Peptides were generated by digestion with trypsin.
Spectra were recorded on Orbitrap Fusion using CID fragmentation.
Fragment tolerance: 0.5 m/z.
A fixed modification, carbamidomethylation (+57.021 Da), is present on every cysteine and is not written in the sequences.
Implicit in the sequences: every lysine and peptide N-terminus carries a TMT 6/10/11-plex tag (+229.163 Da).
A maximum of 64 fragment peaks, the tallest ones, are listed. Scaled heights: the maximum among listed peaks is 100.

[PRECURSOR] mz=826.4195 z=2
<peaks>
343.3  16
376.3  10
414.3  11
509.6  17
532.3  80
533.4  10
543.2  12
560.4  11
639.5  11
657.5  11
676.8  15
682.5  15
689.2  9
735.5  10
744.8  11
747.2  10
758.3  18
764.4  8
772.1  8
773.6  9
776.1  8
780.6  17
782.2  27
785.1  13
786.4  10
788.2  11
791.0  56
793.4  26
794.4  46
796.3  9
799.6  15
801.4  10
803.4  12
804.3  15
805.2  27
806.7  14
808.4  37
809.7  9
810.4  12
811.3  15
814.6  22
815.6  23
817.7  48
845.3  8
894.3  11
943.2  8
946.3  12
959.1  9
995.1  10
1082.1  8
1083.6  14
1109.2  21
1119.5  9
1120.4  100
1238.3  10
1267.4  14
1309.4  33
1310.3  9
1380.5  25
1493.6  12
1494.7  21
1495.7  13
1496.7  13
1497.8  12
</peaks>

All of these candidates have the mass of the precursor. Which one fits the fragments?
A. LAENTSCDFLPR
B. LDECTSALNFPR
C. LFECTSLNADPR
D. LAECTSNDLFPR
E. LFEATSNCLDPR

Best fit: A
Count the b and y ions that match: 15 for A, 7 for B, 4 for C, 10 for D and 4 for E.

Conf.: 99%
Annotation: [(532.3, "y4"), (894.3, "y7"), (995.1, "y8"), (1109.2, "y9"), (1238.3, "y10"), (1309.4, "y11"), (343.3, "b1"), (414.3, "b2"), (543.2, "b3"), (657.5, "b4"), (758.3, "b5"), (845.3, "b6"), (1120.4, "b8"), (1267.4, "b9"), (1380.5, "b10"), (817.7, "parent-H2O++"), (533.4, "y4 13C"), (1310.3, "y11 13C")]